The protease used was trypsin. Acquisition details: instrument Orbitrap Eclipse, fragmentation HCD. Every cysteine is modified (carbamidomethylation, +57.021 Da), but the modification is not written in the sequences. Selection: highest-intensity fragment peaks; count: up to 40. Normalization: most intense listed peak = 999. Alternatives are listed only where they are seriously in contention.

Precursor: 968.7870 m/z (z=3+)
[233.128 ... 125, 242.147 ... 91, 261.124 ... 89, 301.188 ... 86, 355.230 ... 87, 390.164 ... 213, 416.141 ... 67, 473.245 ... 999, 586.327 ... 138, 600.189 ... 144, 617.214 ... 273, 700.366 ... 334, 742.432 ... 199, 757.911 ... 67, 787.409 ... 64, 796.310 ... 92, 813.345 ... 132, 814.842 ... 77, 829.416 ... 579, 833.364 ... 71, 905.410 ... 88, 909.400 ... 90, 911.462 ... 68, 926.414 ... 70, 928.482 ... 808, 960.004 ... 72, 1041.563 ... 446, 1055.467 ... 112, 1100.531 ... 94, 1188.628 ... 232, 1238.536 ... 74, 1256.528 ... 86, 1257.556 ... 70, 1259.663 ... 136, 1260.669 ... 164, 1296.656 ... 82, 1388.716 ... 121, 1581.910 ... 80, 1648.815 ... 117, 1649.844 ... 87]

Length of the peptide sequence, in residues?
The peptide has 27 residues.

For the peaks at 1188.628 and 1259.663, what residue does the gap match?
A difference of 71.035 is observed; it matches alanine (A), residue mass 71.037.

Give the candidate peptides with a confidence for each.
DANDNSPVLESNPYEAFIVENLPGGSR (very high)

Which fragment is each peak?
473.245: y(5) | 586.327: y(6) | 700.366: y(7) | 829.416: y(8) | 928.482: y(9) | 1041.563: y(10) | 1188.628: y(11) | 1259.663: y(12) | 1388.716: y(13) | 1648.815: y(15) | 416.141: b(4) | 617.214: b(6) | 813.345: b(8) | 926.414: b(9) | 1055.467: b(10) | 1256.528: b(12) | 911.462: y(9)-NH3 | 600.189: b(6)-NH3 | 796.310: b(8)-NH3 | 909.400: b(9)-NH3 | 1238.536: b(12)-H2O | 233.128: int. PY-CO | 261.124: int. PY | 390.164: int. PYE | 1260.669: y(12) M+1

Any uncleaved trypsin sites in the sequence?
No.

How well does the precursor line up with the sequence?
The calculated m/z is 968.7931, so the error is -6.3 ppm.

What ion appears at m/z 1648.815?
The identity of the m/z 1648.815 peak is y(15): the last 15 residues (PYEAFIVENLPGGSR), charge 1+.

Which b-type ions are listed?
b4, b6, b8, b9, b10 and b12.